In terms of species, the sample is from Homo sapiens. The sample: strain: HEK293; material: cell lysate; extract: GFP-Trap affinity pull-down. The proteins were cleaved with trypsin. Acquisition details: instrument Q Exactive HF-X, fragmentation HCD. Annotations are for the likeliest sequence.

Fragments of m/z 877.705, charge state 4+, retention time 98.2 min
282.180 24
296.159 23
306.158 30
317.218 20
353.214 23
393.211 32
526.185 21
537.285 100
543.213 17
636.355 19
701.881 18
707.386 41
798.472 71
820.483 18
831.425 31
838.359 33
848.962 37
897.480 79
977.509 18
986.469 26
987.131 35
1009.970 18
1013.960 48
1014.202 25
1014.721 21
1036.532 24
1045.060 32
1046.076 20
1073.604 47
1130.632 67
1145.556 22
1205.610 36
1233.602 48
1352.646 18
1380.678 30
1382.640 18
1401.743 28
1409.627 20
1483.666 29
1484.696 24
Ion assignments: [(537.285, "y4"), (636.355, "y5"), (707.386, "y6"), (820.483, "y7"), (1073.604, "y10"), (1130.632, "y11"), (798.472, "y16^2+"), (831.425, "b7"), (1233.602, "b11"), (1380.678, "b12"), (1483.666, "b13"), (1145.556, "b10-17"), (1205.610, "a11"), (282.180, "int. PLA"), (353.214, "int. PLAA")]
Top hit: FLGVREEPFSAFCWDQPLAALGPGVLAVPQHR - good
Modified residues: none
Chemical formula: C163H243N43O42S
Calculated monoisotopic mass: 3506.7922 Da
Explained intensity: 47%
From protein: Leukocyte receptor cluster member 9 (LENG9, Q96B70)
Location: 115-146
Species: Homo sapiens
Precursor neutral mass: 3506.791 Da
Stretches of unproven order: F1-E7, P8-A11, W14-Q16, P17-L21, P23-V25, P29-R32